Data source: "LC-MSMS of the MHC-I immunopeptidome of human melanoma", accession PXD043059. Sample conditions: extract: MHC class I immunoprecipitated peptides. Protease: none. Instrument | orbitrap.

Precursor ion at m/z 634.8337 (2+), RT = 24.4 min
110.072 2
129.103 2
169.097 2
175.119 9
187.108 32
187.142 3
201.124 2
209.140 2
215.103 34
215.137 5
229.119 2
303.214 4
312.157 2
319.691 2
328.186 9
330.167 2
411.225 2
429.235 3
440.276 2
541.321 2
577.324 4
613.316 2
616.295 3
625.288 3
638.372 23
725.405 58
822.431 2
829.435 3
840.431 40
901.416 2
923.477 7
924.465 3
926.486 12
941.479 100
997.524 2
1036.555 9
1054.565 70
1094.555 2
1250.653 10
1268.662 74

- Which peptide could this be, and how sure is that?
  #1 DVITDSPTHKR - very high, 99%

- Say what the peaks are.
  175.119 y1; 303.214 y2; 440.276 y3; 541.321 y4; 638.372 y5; 319.691 y5(2+); 725.405 y6; 840.431 y7; 941.479 y8; 1054.565 y9; 577.324 y10(2+); 215.103 b2; 328.186 b3; 429.235 b4; 1094.555 b10; 822.431 y7-H2O; 923.477 y8-H2O; 924.465 y8-NH3; 1036.555 y9-H2O; 411.225 b4-H2O; 187.108 a2; 1268.662 precursor; 187.142 internal IT-CO; 215.137 internal IT; 312.157 internal ITD-H2O; 330.167 internal ITD; 110.072 H immonium

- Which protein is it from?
  HUWE1-associated protein modifying stress responses 1 (HAPSTR1, Q14CZ0), residues 261 to 271.